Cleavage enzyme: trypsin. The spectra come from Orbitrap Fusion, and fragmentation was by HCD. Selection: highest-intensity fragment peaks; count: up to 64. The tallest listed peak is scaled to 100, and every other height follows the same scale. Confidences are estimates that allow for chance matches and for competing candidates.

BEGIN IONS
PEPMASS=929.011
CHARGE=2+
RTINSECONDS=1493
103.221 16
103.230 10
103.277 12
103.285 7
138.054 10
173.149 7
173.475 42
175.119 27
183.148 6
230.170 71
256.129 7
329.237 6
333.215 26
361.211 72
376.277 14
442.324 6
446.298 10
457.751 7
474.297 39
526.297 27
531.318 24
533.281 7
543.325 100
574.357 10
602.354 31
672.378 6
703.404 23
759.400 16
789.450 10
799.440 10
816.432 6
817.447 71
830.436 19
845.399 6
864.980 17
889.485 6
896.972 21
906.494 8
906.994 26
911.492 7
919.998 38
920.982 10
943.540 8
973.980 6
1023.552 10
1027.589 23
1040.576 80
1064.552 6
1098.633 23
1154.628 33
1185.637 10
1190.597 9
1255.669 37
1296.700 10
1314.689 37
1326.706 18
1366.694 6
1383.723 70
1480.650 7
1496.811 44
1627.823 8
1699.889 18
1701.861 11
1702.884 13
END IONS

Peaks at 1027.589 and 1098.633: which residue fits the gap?
The gap amounts to 71.044; the matching residue is alanine (A) at residue mass 71.037.

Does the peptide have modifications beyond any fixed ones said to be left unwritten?
Yes, report a TMT 6/10/11-plex tag on the N-terminus.

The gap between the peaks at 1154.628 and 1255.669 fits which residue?
Difference 101.041, in line with threonine (T) (residue mass 101.048).

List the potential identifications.
(+229.16)-MIGATNPLASEPGTIR, very high, 99%

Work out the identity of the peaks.
175.119  y1
230.170  intact tag
256.129  PGT internal
333.215  a1
361.211  b1
446.298  a2
474.297  b2
526.297  y5-NH3
531.318  b3
543.325  y5
574.357  a4
602.354  b4
672.378  y6
703.404  b5
759.400  y7
789.450  a6
799.440  b6-H2O
817.447  b6
830.436  y8
919.998  parent-H2O(2+)
1023.552  y10-NH3
1027.589  b8
1040.576  y10
1098.633  b9
1154.628  y11
1255.669  y12
1296.700  b11-H2O
1314.689  b11
1326.706  y13
1366.694  y14-NH3
1383.723  y14
1496.811  y15